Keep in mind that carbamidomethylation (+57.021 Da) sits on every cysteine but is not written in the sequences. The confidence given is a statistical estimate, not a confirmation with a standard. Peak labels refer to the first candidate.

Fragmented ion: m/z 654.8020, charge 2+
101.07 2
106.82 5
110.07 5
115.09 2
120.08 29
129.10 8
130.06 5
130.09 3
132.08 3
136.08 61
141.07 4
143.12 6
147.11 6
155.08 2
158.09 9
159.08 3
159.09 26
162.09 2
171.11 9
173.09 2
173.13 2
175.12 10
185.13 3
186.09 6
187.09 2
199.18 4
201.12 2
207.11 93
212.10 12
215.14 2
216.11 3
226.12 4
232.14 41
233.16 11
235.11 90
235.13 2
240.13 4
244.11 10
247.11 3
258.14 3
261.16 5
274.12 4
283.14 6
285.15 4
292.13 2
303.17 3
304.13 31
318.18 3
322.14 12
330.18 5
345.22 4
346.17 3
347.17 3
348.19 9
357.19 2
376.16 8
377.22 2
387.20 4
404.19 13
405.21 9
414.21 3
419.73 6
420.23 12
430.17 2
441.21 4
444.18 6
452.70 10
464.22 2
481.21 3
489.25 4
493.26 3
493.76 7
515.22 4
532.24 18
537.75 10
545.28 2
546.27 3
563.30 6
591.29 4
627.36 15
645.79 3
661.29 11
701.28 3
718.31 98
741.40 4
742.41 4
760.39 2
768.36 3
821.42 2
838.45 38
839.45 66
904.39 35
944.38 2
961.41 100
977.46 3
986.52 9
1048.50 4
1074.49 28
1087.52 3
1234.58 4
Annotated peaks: 101.07 (imm Q) | 120.08 (imm F) | 143.12 (int(LG-28)) | 158.09 (y1-17) | 159.09 (imm W) | 171.11 (int(LG)) | 175.12 (y1) | 186.09 (int(QG)) | 207.11 (a2) | 216.11 (int(GW-28)) | 232.14 (y2) | 233.16 (int(FL-28)) | 235.11 (b2) | 244.11 (int(GW)) | 261.16 (int(FL)) | 318.18 (int(FLG)) | 322.14 (y6-18^2) | 330.18 (b3-18) | 347.17 (y3) | 348.19 (b3) | 357.19 (int(LGW)) | 377.22 (a4) | 387.20 (b4-18) | 404.19 (y4) | 405.21 (b4) | 414.21 (int(LGWG)) | 430.17 (int(GWGE)) | 444.18 (y8-17^2) | 452.70 (y8^2) | 481.21 (y9^2) | 515.22 (y5-17) | 532.24 (y5) | 537.75 (y10^2) | 563.30 (a5) | 591.29 (b5) | 645.79 (precursor-18^2) | 661.29 (y6) | 701.28 (y7-17) | 718.31 (y7) | 904.39 (y8) | 944.38 (y9-17) | 961.41 (y9) | 1074.49 (y10)
Ranked matches:
1. SFLGWGEQGDGR (firm, 99%)
Modified residues: none | Calculated mass: 1307.5895 Da | Error: -0.0 ppm | Cleavages seen: 10 of 11 | Precursor neutral mass: 1307.589 Da | Order not shown by the fragments: S1-F2
Likely co-fragmented peptide: ASYFPNPANIGR (2+), giving 159.08 (b2) | 345.22 (y3) | 627.36 (y6) | 741.40 (y7) | 838.45 (y8)

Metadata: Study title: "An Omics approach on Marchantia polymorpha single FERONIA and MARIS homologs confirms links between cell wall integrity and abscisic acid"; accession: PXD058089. The sample is from Marchantia polymorpha. Conditions of this sample: run type: fraction series; material: thallus with rhizoids; pooled conditions: Tak-1, Tak-2, Mpfer-1, Mpmri-1; extract: strong cation exchange fractionation; fraction: SCX fraction 8. The peptides result from digestion with trypsin. Fragmentation by HCD; spectra measured on Q Exactive Plus.